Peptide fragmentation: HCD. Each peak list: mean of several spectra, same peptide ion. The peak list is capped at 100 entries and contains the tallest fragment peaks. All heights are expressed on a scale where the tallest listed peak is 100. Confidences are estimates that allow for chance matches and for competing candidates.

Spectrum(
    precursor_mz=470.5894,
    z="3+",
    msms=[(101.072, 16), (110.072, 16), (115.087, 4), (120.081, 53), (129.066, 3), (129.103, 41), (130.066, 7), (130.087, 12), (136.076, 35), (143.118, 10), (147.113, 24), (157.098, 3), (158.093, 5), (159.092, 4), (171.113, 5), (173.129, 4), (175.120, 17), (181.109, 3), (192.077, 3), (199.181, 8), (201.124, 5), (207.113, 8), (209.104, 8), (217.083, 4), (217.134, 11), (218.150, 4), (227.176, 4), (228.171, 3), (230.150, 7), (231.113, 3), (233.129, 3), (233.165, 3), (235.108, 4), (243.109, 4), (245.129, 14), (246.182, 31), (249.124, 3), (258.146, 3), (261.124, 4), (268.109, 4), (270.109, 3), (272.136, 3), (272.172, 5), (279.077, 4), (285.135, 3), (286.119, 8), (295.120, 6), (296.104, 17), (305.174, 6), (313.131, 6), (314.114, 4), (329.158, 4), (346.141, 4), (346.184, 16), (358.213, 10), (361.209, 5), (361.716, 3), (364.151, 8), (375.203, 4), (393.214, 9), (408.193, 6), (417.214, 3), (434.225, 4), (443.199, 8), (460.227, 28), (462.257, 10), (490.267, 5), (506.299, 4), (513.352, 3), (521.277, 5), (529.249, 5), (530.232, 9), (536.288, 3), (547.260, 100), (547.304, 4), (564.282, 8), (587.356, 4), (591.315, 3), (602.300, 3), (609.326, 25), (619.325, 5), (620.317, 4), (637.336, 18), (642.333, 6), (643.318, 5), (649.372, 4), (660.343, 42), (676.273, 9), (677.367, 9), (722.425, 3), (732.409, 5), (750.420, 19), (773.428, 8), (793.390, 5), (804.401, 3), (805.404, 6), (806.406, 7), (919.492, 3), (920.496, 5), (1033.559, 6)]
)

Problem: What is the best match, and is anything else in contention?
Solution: TKYPFLLSNGNR, probability 0.99

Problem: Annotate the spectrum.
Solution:
120.081 → immonium F
136.076 → immonium Y
158.093 → y1-NH3
173.129 → internal LS-CO
175.120 → y1
199.181 → internal LL-CO
201.124 → internal LS
217.134 → internal PF-CO
227.176 → internal LL
230.150 → b2
233.129 → internal YP-CO
245.129 → internal PF
261.124 → internal YP
272.136 → y2-NH3
286.119 → internal NGN
329.158 → y3-NH3
346.184 → y3
358.213 → internal PFL
375.203 → b3-H2O
393.214 → b3
408.193 → internal YPF
443.199 → y4-NH3
460.227 → y4
490.267 → b4
521.277 → internal YPFL
529.249 → y5-H2O
530.232 → y5-NH3
536.288 → internal KYPF
547.260 → y5
609.326 → b11-H2O^2
619.325 → b5-H2O
637.336 → b5
642.333 → y6-H2O
643.318 → y6-NH3
660.343 → y6
722.425 → a6
732.409 → b6-H2O
750.420 → b6
773.428 → y7
920.496 → y8

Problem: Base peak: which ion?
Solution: The peak at m/z 547.260 is y5: the last 5 residues (SNGNR), charge 1+.

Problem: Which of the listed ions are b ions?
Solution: b2, b3, b4, b5 and b6.